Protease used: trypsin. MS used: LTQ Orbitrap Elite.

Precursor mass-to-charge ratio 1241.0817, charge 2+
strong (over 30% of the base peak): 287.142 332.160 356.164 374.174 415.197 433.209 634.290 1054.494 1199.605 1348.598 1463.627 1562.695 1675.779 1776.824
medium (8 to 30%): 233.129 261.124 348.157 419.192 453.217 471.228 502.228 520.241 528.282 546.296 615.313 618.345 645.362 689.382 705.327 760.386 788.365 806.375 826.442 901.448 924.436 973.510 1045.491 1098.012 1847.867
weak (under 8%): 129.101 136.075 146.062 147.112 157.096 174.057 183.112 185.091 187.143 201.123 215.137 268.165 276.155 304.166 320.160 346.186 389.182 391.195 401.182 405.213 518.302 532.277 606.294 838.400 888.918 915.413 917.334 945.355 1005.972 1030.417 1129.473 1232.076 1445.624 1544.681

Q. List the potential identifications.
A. [+42.0106]-MISPYATIVDC[+45.9877]PEFHAALSAEK
Confidence: confident

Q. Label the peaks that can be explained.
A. 1562.70 is y14 | 1463.63 is y13 | 1054.49 is y19^2+ | 1348.60 is y12 | 287.14 is b2 | 1199.61 is y11 | 332.16 is internal PYA | 374.17 is b3 | 433.21 is internal PYAT | 1776.82 is y16 | 1675.78 is y15 | 634.29 is b5 | 356.16 is b3-H2O | 788.37 is b7-H2O | 901.45 is b8-H2O | 1098.01 is y20^2+ | 705.33 is b6 | 261.12 is internal PY | 826.44 is y8 | 453.22 is b4-H2O | 233.13 is internal PY-CO | 419.19 is internal SPYA | 471.23 is b4 | 806.38 is b7 | 689.38 is y7 | 618.35 is y6 | 1045.49 is y19-H2O^2+ | 924.44 is y17^2+ | 348.16 is internal SPY | 973.51 is y9 | 1847.87 is y17 | 645.36 is internal PYATIV | 888.92 is y16^2+ | 201.12 is internal IS | 1232.08 is p-H2O^2+ | 838.40 is y15^2+ | 1544.68 is y14-H2O | 606.29 is a5 | 276.16 is y2 | 1005.97 is y18^2+ | 1445.62 is y13-H2O | 147.11 is y1 | 136.08 is Y immonium | 174.06 is b1 | 183.11 is internal IS-H2O | 185.09 is internal SP | 146.06 is a1 | 157.10 is internal SP-CO | 215.14 is internal TI | 129.10 is y1-H2O | 187.14 is internal TI-CO

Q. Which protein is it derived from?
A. Annexin (HPBE_LOCUS2782, A0A183F9D9), residues 1 to 22.

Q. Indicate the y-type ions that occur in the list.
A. y1, y2, y6, y7, y8, y9, y11, y12, y13, y14, y15, y16, y17, y18, y19 and y20.

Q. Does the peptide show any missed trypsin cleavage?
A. None present.